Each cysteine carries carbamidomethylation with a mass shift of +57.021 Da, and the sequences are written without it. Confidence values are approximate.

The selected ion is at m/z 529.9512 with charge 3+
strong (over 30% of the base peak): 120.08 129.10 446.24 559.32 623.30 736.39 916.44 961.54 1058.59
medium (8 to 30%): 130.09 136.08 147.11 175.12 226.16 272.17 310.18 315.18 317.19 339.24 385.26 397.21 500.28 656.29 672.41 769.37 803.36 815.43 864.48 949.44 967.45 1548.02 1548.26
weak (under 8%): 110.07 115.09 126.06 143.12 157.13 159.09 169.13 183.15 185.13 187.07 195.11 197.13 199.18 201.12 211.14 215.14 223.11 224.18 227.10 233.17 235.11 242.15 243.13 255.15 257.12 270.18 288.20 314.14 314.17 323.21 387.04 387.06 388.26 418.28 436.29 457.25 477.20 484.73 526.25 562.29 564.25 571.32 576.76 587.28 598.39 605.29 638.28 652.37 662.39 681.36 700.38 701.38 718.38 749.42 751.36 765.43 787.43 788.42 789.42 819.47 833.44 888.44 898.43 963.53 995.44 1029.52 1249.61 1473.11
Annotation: 175.12 (y1+); 317.19 (y3+); 446.24 (y4+); 559.32 (y5+); 672.41 (y6+); 819.47 (y7+); 1249.61 (y11+); 211.14 (b2+); 339.24 (b3+); 769.37 (b7+); 916.44 (b8+); 1029.52 (b9+); 751.36 (b7-H2O+); 898.43 (b8-H2O+); 183.15 (a2+); 888.44 (a8+); 314.17 (internal LEA); 656.29 (internal PKDEAD); 120.08 (imm. F)
Leading candidate: IPKDEADFILEAAR 99%
Chemical formula: C71H114N18O23
Monoisotopic mass: 1586.8304 Da
Cleavages seen: 8 of 13
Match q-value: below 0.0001
From protein: NAD(P)H-dependent oxidoreductase (FUT82_05885, A0A0B7GUS3)
Location: 26-39
Precursor neutral mass: 1586.832 Da

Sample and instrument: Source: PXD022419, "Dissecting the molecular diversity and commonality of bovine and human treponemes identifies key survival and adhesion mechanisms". The protein sample was treated with trypsin for digestion. Source instrument: Q Exactive.